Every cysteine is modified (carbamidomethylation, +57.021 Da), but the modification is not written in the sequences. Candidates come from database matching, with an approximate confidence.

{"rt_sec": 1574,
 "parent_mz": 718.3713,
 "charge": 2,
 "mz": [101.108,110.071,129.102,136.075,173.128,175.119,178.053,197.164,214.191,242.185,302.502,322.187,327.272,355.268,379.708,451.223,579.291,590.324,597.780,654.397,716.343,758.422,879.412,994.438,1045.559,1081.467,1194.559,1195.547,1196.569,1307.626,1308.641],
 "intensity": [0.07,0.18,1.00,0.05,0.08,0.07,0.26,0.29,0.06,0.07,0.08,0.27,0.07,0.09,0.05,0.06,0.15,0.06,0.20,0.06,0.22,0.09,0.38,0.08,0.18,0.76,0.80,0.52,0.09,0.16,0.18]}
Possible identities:
1. KIISDYHQQ(+0.98)FR - leaning
2. KIISDYHQ(+0.98)QFR - doubtful
From protein: Apolipoprotein B-100 (APOB, P04114) | Protein positions: 4486-4496 | Taxon: Homo sapiens | Neutral mass: 1434.728 Da
Assignments, taking the likeliest candidate: 101.11 is a1+; 110.07 is H immonium; 136.08 is Y immonium; 175.12 is y1+; 214.19 is a2+; 242.19 is b2+; 322.19 is y2+; 327.27 is a3+; 355.27 is b3+; 451.22 is y3+; 579.29 is y4+; 597.78 is y9++; 716.34 is y5+; 879.41 is y6+; 994.44 is y7+; 1081.47 is y8+; 1194.56 is y9+; 1307.63 is y10+

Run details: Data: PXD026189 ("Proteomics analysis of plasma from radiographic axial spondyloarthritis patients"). Sampled organism(s): Homo sapiens. The sample was digested using trypsin. These spectra were measured on Q Exactive HF.